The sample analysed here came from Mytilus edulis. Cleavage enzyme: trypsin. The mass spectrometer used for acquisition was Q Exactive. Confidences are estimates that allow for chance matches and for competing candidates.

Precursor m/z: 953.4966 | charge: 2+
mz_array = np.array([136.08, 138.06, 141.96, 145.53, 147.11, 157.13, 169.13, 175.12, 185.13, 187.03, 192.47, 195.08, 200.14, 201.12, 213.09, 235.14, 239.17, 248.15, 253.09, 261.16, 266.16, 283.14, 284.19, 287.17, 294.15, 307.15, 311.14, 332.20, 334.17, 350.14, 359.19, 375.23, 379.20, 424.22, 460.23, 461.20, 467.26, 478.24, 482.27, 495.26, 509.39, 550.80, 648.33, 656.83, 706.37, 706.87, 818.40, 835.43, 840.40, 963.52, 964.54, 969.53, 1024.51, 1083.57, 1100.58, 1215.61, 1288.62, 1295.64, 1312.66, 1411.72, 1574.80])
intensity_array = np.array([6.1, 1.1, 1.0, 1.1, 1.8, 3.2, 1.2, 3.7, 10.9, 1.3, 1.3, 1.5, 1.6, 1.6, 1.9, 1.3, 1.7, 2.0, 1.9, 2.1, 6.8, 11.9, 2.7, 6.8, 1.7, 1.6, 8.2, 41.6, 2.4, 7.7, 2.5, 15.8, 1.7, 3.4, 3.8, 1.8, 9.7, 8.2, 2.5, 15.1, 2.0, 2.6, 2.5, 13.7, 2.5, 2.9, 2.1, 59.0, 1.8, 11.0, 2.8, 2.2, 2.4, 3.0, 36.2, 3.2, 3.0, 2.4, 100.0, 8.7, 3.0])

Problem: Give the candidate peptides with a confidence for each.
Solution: ALFYVPDHKPTFDLSR
Estimated confidence: very strong
Other candidates: none in contention

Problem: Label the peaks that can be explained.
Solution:
1312.66: y11
835.43: y7
332.20: b3
1100.58: y9
375.23: y3
495.26: b4
656.83: y11²⁺
283.14: internal-FY-CO
963.52: y8
185.13: b2
467.26: a4
1411.72: y12
478.24: internal-PDHK
311.14: internal-FY
350.14: internal-PDH
266.16: internal-HK
136.08: Imm-Y
175.12: y1
424.22: internal-LFY
1215.61: y10
157.13: a2
1574.80: y13
706.87: y12²⁺ 13C
482.27: y8²⁺
706.37: y12²⁺
1295.64: y11-NH3
261.16: internal-LF
818.40: y7-NH3
213.09: internal-PD
253.09: internal-DH
461.20: internal-PTFD
201.12: internal-LS

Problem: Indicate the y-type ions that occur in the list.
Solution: y1, y3, y7, y8, y9, y10, y11, y12 and y13.

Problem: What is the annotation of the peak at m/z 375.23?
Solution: The peak at m/z 375.23 is the ion y3, which here means the last 3 residues (LSR), charge 1+.